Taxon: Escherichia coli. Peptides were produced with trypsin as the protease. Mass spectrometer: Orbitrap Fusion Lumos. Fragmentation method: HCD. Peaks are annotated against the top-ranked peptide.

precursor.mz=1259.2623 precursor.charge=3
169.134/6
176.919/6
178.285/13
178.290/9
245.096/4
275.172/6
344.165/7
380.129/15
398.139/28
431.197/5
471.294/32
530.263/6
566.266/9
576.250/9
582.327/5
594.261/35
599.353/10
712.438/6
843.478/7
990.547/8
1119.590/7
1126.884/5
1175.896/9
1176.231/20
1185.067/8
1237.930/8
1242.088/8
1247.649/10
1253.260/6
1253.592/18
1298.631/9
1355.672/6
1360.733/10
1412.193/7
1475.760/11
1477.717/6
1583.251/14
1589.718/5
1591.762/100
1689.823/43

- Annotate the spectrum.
  275.172: y(3), 471.294: y(5), 599.353: y(6), 712.438: y(7), 843.478: y(8), 990.547: y(9), 1119.590: y(10), 1247.649: y(11), 1360.733: y(12), 1475.760: y(13), 1185.067: y(22)^2, 1242.088: y(23)^2, 1298.631: y(24)^2, 1412.193: y(26)^2, 1477.717: y(27)^2, 1591.762: y(29)^2, 1689.823: y(31)^2, 1126.884: y(31)^3, 1175.896: y(32)^3, 398.139: b(3), 594.261: b(5), 582.327: y(6)-NH3, 1583.251: y(29)-NH3^2, 380.129: b(3)-H2O, 431.197: b(4)-CH4SO, 530.263: b(5)-CH4SO, 576.250: b(5)-H2O, 566.266: a(5), 1237.930: precursor-CH4SO^3, 1253.260: precursor-H2O^3, 1253.592: precursor-NH3^3, 245.096: int M(ox)P, 344.165: int M(ox)PV, 1176.231: y(32)^3+i

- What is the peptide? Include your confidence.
  YSM(ox)PVPMMNIINGGEHADNNVDIQEFMIQPVGAK
Confidence in the match: 99%